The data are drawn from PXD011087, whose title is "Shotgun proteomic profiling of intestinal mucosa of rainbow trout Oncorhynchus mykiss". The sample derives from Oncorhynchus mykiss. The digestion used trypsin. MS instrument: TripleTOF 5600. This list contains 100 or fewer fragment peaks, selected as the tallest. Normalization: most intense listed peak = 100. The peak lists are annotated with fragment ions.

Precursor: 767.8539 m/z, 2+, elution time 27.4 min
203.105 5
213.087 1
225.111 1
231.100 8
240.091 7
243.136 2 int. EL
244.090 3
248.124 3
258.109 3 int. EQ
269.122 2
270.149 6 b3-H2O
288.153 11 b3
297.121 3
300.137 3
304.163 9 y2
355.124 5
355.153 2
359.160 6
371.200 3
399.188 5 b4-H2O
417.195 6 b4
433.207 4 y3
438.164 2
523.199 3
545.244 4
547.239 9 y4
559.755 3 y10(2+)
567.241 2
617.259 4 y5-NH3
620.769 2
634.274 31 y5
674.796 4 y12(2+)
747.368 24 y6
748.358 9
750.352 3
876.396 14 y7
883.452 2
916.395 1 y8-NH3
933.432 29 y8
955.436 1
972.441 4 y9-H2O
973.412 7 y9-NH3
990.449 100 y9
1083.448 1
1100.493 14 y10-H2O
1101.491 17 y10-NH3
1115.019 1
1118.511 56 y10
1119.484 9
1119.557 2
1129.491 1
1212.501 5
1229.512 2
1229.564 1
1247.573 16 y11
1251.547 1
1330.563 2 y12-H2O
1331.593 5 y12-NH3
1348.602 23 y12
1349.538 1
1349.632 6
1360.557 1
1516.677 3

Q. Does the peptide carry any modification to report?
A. The answer is no.

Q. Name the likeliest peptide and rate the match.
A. SVTEQGGELSNEER (firm)

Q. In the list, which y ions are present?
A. y2, y3, y4, y5, y6, y7, y8, y9, y10, y11 and y12.

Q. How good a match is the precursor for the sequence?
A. Against the calculated m/z of 767.8526, the error is +1.7 ppm.

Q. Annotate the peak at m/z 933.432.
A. The ion y8 accounts for m/z 933.432: the last 8 residues (GELSNEER), charge 1+.